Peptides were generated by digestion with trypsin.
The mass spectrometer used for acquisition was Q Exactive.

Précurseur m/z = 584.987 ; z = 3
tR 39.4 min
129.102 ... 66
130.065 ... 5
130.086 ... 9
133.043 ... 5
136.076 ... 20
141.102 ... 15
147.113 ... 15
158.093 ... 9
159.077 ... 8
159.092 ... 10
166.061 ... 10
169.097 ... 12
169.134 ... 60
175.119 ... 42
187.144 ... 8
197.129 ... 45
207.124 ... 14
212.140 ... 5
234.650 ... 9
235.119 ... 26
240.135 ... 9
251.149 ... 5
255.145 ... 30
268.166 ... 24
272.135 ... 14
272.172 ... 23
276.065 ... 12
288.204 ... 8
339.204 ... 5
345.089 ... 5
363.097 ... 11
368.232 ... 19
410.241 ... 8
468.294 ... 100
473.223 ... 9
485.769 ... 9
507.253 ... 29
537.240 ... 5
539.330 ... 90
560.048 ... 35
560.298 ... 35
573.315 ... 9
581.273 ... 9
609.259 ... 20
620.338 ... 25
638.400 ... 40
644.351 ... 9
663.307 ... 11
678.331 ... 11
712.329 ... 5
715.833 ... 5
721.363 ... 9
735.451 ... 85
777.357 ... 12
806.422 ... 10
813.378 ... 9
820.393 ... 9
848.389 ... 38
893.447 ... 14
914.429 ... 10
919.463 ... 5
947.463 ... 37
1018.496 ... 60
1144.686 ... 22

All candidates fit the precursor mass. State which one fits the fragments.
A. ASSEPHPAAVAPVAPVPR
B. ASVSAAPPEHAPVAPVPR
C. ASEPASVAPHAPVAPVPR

A
Matching the b and y ions to the spectrum gives 15 for A, 11 for B and 11 for C.

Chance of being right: 0.99
Assignments:
141.10	internal PA-CO
158.09	y1-NH3
159.08	b2
169.10	internal PA
169.13	internal PV-CO
175.12	y1
197.13	internal PV
207.12	internal PH-CO
234.65	y4(2+)
235.12	internal PH
240.14	internal PAA
255.15	y2-NH3
268.17	internal VAP
272.17	y2
339.20	internal PAAV
368.23	y7(2+)
410.24	internal PAAVA
468.29	y4
539.33	y5
573.32	internal PHPAAV
609.26	b6
638.40	y6
735.45	y7
777.36	b8
820.39	a9
848.39	b9
919.46	a10
947.46	b10
1018.50	b11
1144.69	y12